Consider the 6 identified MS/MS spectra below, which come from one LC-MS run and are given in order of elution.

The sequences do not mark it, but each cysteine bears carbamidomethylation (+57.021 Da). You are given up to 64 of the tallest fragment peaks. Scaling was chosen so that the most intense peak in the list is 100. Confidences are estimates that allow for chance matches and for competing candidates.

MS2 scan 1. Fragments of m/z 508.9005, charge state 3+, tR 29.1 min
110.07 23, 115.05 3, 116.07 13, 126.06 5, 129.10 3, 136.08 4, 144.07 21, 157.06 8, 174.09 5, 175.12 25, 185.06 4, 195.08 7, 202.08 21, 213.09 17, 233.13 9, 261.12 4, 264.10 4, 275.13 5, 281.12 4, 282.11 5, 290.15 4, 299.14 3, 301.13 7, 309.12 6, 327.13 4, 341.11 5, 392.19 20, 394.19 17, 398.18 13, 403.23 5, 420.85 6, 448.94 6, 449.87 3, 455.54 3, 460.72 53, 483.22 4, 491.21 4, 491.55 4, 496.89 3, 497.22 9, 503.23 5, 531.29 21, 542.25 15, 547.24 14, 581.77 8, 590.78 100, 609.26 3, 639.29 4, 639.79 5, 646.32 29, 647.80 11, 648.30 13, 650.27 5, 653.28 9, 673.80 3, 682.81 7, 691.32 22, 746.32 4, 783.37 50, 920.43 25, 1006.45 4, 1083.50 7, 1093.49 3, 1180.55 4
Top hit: [+42.0106]-TSNPYHHDQLDR
Match probability: 0.99
Molecular formula: C64H93N21O23
Mass error: +2.9 ppm
Bond coverage: 11 of 11
Fragment ions: {"y1": 175.12, "y2": 290.15, "y3": 403.23, "y4": 531.29, "y5": 646.32, "y6": 783.37, "y6^2": 392.19, "y7": 920.43, "y7^2": 460.72, "y8": 1083.50, "y8^2": 542.25, "y9": 1180.55, "y9^2": 590.78, "y9^3": 394.19, "y10^2": 647.80, "y11^2": 691.32, "b1": 144.07, "y9-H2O^2": 581.77, "y10-NH3^2": 639.29, "y11-NH3^2": 682.81, "b2-H2O": 213.09, "b3-H2O": 327.13, "b10-H2O^2": 609.26, "a1": 116.07, "prec-NH3^3": 503.23, "internal-SN-CO": 174.09, "internal-SN": 202.08, "internal-PY-CO": 233.13, "internal-PY": 261.12, "internal-HH": 275.13, "internal-SNP-H2O": 281.12, "internal-SNP": 299.14, "internal-YH": 301.13, "internal-PYH": 398.18, "internal-PYHHD": 650.27, "H immonium": 110.07, "Y immonium": 136.08, "y10-NH3^2 iso1": 639.79, "y10^2 iso1": 648.30}

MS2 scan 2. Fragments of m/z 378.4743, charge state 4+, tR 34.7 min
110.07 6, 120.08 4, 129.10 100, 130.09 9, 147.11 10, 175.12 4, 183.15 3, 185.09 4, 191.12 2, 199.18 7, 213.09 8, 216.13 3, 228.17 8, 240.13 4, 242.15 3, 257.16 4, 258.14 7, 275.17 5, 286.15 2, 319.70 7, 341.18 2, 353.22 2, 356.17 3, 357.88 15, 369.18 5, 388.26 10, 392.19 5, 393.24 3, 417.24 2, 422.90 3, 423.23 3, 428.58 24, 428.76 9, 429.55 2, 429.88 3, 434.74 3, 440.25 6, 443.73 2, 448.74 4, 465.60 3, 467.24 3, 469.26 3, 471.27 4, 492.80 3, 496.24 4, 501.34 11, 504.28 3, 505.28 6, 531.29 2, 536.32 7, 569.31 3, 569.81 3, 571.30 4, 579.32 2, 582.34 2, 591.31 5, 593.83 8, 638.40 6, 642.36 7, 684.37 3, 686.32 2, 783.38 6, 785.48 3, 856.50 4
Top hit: VKPDSKAFHLLQK
Match probability: 0.99
Molecular formula: C70H115N19O18
Mass error: +0.9 ppm
Bond coverage: 12 of 12
Fragment ions: {"y1": 147.11, "y2": 275.17, "y3": 388.26, "y4": 501.34, "y5": 638.40, "y5^2": 319.70, "y6^2": 393.24, "y7": 856.50, "y7^2": 428.76, "y8^2": 492.80, "y9^2": 536.32, "y9^3": 357.88, "y10^2": 593.83, "y11^2": 642.36, "y11^3": 428.58, "y12^3": 471.27, "b2": 228.17, "b4": 440.25, "y1-H2O": 129.10, "y1-NH3": 130.09, "y2-H2O": 257.16, "y2-NH3": 258.14, "internal-PD-CO": 185.09, "internal-PD": 213.09, "internal-SK": 216.13, "internal-LQ": 242.15, "internal-KPD": 341.18, "internal-AFH": 356.17, "internal-AFHL": 469.26, "H immonium": 110.07, "F immonium": 120.08}

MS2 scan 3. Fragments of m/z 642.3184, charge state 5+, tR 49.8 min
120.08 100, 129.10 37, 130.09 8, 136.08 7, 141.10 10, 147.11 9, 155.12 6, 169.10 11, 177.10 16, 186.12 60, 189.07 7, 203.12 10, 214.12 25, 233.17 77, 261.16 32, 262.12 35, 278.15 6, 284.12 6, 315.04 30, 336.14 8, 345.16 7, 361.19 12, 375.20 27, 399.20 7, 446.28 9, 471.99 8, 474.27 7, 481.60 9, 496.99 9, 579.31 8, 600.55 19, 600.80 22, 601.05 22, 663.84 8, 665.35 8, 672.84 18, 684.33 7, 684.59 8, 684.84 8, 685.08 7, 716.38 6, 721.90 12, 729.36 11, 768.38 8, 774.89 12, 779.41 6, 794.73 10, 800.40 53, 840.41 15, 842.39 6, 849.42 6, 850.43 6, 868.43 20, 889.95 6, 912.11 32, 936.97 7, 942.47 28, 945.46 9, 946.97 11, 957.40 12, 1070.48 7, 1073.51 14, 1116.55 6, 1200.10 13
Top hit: IFNVMGFPADKDWEDIKKMPEHSTLMK
Match probability: 0.99
Molecular formula: C145H223N35O41S3
Mass error: -1.5 ppm
Bond coverage: 16 of 26
Fragment ions: {"y1": 147.11, "y2": 278.15, "y5": 579.31, "y6": 716.38, "y8": 942.47, "y9": 1073.51, "y11^2": 665.35, "y12^2": 721.90, "y12^3": 481.60, "y13^2": 779.41, "y15^2": 936.97, "y20^2": 1200.10, "y20^3": 800.40, "y21^3": 849.42, "y22^3": 868.43, "y23^3": 912.11, "b2": 261.16, "b3": 375.20, "b4": 474.27, "y1-H2O": 129.10, "y1-NH3": 130.09, "a2": 233.17, "a4": 446.28, "internal-PA-CO": 141.10, "internal-PA": 169.10, "internal-NV-CO": 186.12, "internal-MG": 189.07, "internal-NV": 214.12, "internal-FN": 262.12, "internal-PAD": 284.12, "internal-MGF": 336.14, "internal-NVM": 345.16, "internal-FNV": 361.19, "F immonium": 120.08}

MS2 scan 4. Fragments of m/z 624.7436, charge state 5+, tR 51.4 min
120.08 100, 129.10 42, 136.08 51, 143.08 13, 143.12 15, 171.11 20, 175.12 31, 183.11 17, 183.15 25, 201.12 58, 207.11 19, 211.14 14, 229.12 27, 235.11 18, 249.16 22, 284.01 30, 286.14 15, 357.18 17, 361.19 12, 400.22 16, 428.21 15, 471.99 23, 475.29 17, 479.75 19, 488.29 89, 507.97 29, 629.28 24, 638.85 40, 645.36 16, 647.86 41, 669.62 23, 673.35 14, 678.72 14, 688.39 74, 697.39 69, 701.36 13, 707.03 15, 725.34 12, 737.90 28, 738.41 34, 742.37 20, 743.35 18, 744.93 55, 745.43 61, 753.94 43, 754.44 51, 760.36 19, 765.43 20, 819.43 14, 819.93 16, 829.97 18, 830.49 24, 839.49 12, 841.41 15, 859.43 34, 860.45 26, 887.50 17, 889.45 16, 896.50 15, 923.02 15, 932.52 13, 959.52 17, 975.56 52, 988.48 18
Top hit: EVPISNGSGFVVAADGLIVTNAHVVADRRR
Match probability: 0.90
Molecular formula: C135H223N43O42
Mass error: +5.8 ppm
Bond coverage: 9 of 29
Fragment ions: {"y1": 175.12, "y11^2": 647.86, "y12^2": 697.39, "y13^2": 753.94, "y16^2": 896.50, "y18^3": 645.36, "b2": 229.12, "b9": 841.41, "b10": 988.48, "y6-H2O": 754.44, "y11-H2O^2": 638.85, "y12-H2O^2": 688.39, "y13-H2O^2": 744.93, "y13-NH3^2": 745.43, "y15-NH3^2": 830.49, "y16-H2O^2": 887.50, "y17-H2O^2": 923.02, "a2": 201.12, "internal-AA": 143.08, "internal-VA-CO": 143.12, "internal-VA": 171.11, "internal-PI-CO": 183.15, "internal-PI": 211.14, "internal-DGL": 286.14, "internal-VAAD": 357.18, "F immonium": 120.08}

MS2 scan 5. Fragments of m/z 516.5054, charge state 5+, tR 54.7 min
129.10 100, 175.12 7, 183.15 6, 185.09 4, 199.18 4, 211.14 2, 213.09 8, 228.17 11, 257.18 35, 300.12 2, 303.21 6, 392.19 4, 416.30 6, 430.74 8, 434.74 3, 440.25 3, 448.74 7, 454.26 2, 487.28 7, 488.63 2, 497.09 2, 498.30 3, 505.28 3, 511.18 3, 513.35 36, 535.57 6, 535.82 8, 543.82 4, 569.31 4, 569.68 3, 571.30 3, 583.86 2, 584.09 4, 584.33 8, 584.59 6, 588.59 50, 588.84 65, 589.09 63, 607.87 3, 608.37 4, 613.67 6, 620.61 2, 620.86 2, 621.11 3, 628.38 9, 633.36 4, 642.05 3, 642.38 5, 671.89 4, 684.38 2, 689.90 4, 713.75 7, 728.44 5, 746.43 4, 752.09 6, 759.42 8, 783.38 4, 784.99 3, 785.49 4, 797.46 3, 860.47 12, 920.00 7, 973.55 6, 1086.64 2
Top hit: VKPDSKAFHLLQKLLTMDPIKR
Match probability: 0.99
Molecular formula: C118H200N32O30S
Mass error: +3.0 ppm
Bond coverage: 17 of 21
Fragment ions: {"y1": 175.12, "y2": 303.21, "y3": 416.30, "y4": 513.35, "y4^2": 257.18, "y5": 628.38, "y6": 759.42, "y7": 860.47, "y7^2": 430.74, "y8": 973.55, "y8^2": 487.28, "y9": 1086.64, "y9^2": 543.82, "y10^2": 607.87, "y11^2": 671.89, "y12^2": 728.44, "y13^2": 784.99, "y16^3": 642.05, "y18^3": 713.75, "y19^3": 752.09, "b2": 228.17, "b4": 440.25, "b13^3": 498.30, "b2-NH3": 211.14, "internal-PDS": 300.12, "internal-DPIK": 454.26, "y10^2 iso1": 608.37, "y16^3 iso1": 642.38, "y13^2 iso1": 785.49}

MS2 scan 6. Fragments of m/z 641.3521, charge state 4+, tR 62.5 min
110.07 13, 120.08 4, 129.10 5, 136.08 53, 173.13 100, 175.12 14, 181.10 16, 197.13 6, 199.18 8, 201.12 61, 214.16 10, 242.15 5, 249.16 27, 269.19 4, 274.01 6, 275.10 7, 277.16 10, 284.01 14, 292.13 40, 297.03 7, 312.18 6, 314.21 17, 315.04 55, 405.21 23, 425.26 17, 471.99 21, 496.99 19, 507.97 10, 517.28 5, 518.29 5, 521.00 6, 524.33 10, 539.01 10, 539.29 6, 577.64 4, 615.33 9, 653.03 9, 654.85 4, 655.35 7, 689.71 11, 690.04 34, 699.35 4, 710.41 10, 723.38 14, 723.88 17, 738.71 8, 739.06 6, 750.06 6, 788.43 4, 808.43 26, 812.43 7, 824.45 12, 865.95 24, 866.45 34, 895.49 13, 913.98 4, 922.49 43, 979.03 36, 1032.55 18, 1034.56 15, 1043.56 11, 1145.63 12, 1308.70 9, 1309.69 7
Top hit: SLLYQILDGIHYLHANWVLHR as its M+1 isotope
Match probability: 0.90
Molecular formula: C121H181N33O29
Bond coverage: 17 of 20
Fragment ions: {"y1": 175.12, "y2": 312.18, "y3": 425.26, "y4": 524.33, "y5": 710.41, "y6": 824.45, "y7": 895.49, "y8": 1032.55, "y9": 1145.63, "y10": 1308.70, "y10^2": 654.85, "y11^2": 723.38, "y13^2": 808.43, "y13^3": 539.29, "y14^2": 865.95, "y14^3": 577.64, "y15^2": 922.49, "y15^3": 615.33, "y16^2": 979.03, "y16^3": 653.03, "y18^3": 750.06, "b2": 201.12, "b3": 314.21, "y15-NH3^2": 913.98, "y17-NH3^2": 1034.56, "a2": 173.13, "internal-QI-CO": 214.16, "internal-QI": 242.15, "internal-LY-CO": 249.16, "internal-LY": 277.16, "internal-YQ": 292.13, "internal-LYQ": 405.21, "internal-LLYQ": 518.29, "H immonium": 110.07, "Y immonium": 136.08, "y10^2 iso1": 655.35, "y11^2 iso1": 723.88, "y14^2 iso1": 866.45}

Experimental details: The origin of the sample is Homo sapiens. The protease here was trypsin. Peptide fragmentation: HCD.